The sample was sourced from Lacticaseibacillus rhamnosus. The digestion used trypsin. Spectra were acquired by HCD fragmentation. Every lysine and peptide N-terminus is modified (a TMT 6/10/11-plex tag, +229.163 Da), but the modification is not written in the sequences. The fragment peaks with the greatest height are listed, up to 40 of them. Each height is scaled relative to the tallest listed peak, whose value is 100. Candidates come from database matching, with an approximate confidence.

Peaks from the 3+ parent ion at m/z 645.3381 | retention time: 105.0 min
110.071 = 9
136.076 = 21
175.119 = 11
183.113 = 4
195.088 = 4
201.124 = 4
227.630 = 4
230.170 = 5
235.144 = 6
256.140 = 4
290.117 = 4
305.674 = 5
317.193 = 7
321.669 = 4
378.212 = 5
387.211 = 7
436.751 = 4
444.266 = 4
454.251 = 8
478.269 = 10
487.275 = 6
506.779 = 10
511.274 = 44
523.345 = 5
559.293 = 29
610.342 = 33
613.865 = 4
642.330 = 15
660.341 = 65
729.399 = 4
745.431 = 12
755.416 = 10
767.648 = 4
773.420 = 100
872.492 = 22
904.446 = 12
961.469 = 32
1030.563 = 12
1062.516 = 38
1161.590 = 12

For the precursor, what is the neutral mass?
The m/z less the proton mass (1.00728), all multiplied by 3, is 1932.992 Da.

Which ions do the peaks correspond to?
| m/z | ion |
|---|---|
| 175.119 | y1 |
| 317.193 | y3 |
| 454.251 | y4 |
| 227.630 | y4^2+ |
| 511.274 | y5 |
| 256.140 | y5^2+ |
| 610.342 | y6 |
| 305.674 | y6^2+ |
| 904.446 | y8 |
| 961.469 | y9 |
| 1062.516 | y10 |
| 444.266 | b2 |
| 559.293 | b3 |
| 660.341 | b4 |
| 773.420 | b5 |
| 872.492 | b6 |
| 1030.563 | b8 |
| 642.330 | b4-H2O |
| 755.416 | b5-H2O |
| 745.431 | a5 |
| 183.113 | int(VT-H2O) |
| 195.088 | int(GH) |
| 201.124 | int(VT) |
| 290.117 | int(TGM) |
| 110.071 | immonium H |
| 136.076 | immonium Y |
| 230.170 | tag ion |

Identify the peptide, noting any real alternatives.
#1 DVDTLVTGMYVGHAAR - high, 99%

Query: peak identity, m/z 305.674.
The peak at m/z 305.674 is y6^2+: the last 6 residues (VGHAAR), charge 2+.

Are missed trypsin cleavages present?
It has none.